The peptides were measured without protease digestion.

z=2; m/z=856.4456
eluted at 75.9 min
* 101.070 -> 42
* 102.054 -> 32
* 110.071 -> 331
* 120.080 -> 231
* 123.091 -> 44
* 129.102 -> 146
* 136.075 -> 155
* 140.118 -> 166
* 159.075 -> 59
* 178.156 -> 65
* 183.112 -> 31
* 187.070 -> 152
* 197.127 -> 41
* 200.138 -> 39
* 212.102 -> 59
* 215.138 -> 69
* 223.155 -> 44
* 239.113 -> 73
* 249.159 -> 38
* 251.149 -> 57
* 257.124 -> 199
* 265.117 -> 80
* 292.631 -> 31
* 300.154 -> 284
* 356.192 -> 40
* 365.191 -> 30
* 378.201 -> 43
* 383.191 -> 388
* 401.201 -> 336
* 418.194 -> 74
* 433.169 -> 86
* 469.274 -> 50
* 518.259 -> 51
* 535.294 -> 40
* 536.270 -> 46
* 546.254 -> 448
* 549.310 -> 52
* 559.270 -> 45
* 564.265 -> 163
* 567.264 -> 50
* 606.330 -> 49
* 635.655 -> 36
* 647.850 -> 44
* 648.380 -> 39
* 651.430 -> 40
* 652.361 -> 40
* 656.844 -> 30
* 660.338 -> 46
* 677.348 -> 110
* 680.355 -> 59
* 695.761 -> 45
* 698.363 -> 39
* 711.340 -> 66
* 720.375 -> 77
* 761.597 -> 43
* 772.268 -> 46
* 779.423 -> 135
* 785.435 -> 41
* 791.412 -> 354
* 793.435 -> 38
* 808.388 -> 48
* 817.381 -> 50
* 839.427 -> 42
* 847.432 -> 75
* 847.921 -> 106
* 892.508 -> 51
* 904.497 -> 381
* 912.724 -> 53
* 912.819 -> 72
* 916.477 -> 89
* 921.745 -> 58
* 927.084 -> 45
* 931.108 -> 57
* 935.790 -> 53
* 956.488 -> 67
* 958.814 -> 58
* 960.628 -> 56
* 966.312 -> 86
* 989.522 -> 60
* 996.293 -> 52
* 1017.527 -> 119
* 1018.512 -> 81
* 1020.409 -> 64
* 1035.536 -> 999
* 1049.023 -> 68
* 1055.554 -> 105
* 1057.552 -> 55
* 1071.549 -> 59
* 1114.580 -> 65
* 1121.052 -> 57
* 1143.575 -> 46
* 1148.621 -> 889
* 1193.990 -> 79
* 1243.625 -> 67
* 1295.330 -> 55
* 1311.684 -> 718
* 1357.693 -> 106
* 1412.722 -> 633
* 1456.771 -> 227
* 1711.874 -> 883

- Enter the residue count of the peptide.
  15 residues long.

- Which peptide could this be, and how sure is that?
  #1 DALTYIMLANHLVHT | 0.99

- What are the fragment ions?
  257.124  y2
356.192  y3
469.274  y4
606.330  y5
720.375  y6
791.412  y7
904.497  y8
1035.536  y9
1148.621  y10
1311.684  y11
1412.722  y12
187.070  b2
300.154  b3
401.201  b4
564.265  b5
677.348  b6
808.388  b7
102.054  y1-H2O
239.113  y2-H2O
1017.527  y9-H2O
1018.512  y9-NH3
383.191  b4-H2O
546.254  b5-H2O
159.075  a2
536.270  a5
847.432  precursor-H2O++
847.921  precursor-NH3++
1711.874  precursor
197.127  internal LT-H2O
215.138  internal LT
223.155  internal HL-CO
251.149  internal HL
265.117  internal TY
365.191  internal NHL
378.201  internal LTY
110.071  imm H
136.075  imm Y